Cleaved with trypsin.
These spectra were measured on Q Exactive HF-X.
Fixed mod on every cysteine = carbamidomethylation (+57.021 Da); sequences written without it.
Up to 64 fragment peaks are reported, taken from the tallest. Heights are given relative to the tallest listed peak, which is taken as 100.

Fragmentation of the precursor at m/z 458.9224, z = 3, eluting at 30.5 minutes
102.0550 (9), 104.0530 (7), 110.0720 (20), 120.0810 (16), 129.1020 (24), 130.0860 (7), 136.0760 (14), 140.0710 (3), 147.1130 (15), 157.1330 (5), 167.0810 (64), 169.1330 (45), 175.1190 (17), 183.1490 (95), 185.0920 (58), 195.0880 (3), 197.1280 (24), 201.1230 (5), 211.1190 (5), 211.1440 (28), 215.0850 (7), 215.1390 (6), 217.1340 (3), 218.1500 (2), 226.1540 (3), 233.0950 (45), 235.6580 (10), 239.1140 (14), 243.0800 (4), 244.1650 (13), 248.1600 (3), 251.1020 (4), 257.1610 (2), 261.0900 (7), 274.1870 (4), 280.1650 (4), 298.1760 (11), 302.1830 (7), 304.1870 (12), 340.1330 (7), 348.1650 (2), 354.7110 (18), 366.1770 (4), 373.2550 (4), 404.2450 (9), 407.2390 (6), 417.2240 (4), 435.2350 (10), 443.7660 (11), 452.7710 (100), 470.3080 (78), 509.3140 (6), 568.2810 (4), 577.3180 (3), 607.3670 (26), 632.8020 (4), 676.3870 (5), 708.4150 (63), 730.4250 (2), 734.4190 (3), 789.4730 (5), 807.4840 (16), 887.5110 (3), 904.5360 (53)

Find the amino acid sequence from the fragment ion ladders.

Precursor: m/z 458.9224; charge: 3+; neutral mass: 1373.745 Da.

Reading from the C-terminal end, the y series starts at water plus a proton (19.018):
y1 175.1190: +156.1012 = R
y2 274.1870: +99.0680 = V
y3 373.2550: +99.0680 = V
y4 470.3080: +97.0530 = P
y5 607.3670: +137.0590 = H
y6 708.4150: +101.0480 = T
y7 807.4840: +99.0690 = V
y8 904.5360: +97.0520 = P
Remainder from the last y ion to MH+: 470.22 = residues not identified by this step

From the N-terminus, the b series, with one proton (1.007) as its origin:
b2 261.0900: +260.0827 = tentatively E + M, order unknown
b(n) 568.2810: +307.1910 = residues not identified by this step

Given the precursor mass, the b ion at 261.0900 and the y ion at 904.5360 break bonds that are 210.13 apart: tentatively L/I + P, order unknown

So far the sequence reads [gap 260.0827][gap 210.13]PVTHPVVR, with masses in place of the unread parts.

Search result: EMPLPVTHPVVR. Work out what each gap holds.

Gap 260.0827 -> EM (260.083)
Gap 210.13 -> PL (210.137)
Total: 1373.749 Da calculated, 1373.745 Da from the precursor.

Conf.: firm, 99%
Fragment annotation:
- 102.0550: a1+
- 104.0530: M immonium
- 110.0720: H immonium
- 169.1330: internal PV-CO
- 175.1190: y1+
- 183.1490: internal PL-CO
- 197.1280: internal PV
- 201.1230: internal VT
- 211.1190: internal TH-CO
- 211.1440: internal PL
- 233.0950: a2+
- 235.6580: y4++
- 239.1140: internal TH
- 243.0800: b2-H2O+
- 257.1610: y2-NH3+
- 261.0900: b2+
- 274.1870: y2+
- 280.1650: internal PVT-H2O
- 298.1760: internal PVT
- 304.1870: y5++
- 340.1330: b3-H2O+
- 354.7110: y6++
- 373.2550: y3+
- 404.2450: y7++
- 435.2350: internal PVTH
- 443.7660: y8-H2O++
- 452.7710: y8++
- 470.3080: y4+
- 509.3140: y9++
- 568.2810: b5+
- 607.3670: y5+
- 708.4150: y6+
- 789.4730: y7-H2O+
- 807.4840: y7+
- 887.5110: y8-NH3+
- 904.5360: y8+